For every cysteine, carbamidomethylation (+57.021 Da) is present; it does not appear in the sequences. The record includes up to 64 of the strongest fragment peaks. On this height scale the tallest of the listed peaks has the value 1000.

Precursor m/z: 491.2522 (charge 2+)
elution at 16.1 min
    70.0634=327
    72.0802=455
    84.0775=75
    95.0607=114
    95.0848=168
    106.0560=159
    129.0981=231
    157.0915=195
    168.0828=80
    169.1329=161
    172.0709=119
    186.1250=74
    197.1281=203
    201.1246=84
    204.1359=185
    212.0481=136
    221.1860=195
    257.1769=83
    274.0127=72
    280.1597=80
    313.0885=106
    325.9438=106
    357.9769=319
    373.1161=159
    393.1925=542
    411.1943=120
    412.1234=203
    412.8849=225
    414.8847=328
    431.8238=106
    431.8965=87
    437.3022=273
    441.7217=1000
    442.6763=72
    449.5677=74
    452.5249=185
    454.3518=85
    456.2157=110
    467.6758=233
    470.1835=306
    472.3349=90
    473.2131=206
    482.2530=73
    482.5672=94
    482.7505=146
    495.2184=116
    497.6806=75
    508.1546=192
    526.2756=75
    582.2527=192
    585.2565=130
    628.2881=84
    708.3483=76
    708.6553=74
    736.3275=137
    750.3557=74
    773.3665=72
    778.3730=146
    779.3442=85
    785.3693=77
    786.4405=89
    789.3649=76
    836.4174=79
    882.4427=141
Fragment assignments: y2 = 204.14 | y4 = 456.22 | y5 = 585.26 | y7 = 785.37 | y7(2+) = 393.19 | y8 = 882.44 | y8(2+) = 441.72 | b2 = 197.13 | b7 = 778.37 | y2-H2O = 186.13 | a2 = 169.13 | precursor-H2O(2+) = 482.25 | internal LEHD = 495.22 | P immonium = 70.06 | V immonium = 72.08
Assignment: VPSLEHDGK
Estimated confidence: high
Other candidates: none found
Modifications: none | Error: -2.9 ppm | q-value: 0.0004 | Protein match: glutathione transferase (L484_005714, W9QWL1) | Location: 80-88 | Measured neutral mass: 980.490 Da | Order not shown by the fragments: S3-L4, H6-D7, G8-K9

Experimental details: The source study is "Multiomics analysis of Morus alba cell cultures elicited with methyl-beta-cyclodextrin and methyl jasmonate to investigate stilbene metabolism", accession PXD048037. The sample derives from Morus alba. Sample conditions: material: suspension culture cells; extract: total protein, phenol extraction, tryptic digest. The protease here was trypsin. Fragmentation: CID; instrument: 6550 iFunnel Q-TOF LC/MS.